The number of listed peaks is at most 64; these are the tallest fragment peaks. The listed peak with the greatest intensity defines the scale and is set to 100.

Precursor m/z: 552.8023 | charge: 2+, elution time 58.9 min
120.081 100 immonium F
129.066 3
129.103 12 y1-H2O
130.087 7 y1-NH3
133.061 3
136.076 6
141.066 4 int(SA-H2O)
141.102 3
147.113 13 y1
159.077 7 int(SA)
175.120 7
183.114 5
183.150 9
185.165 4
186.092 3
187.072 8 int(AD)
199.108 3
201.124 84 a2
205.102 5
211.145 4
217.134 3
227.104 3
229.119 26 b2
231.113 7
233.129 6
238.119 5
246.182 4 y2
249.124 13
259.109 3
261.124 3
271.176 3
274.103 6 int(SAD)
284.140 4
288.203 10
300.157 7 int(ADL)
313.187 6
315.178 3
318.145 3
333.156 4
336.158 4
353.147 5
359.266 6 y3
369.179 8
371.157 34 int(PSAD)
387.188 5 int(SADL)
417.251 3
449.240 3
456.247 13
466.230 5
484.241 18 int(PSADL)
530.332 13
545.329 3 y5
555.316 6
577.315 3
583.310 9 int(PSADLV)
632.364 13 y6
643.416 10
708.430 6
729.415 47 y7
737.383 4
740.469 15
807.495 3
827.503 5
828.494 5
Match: DLFPSADLVK
Assignment confidence: confident
Precursor mass error: +3.4 ppm
Intensity explained: 63%
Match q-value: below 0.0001
Source protein: Ornithine carbamoyltransferase (HMPREF9195_01151, A0AA87TEX5)
Residues: 190-199

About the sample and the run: Sample details: material: cell pellet. The proteins were cleaved with trypsin. The instrument was Q Exactive.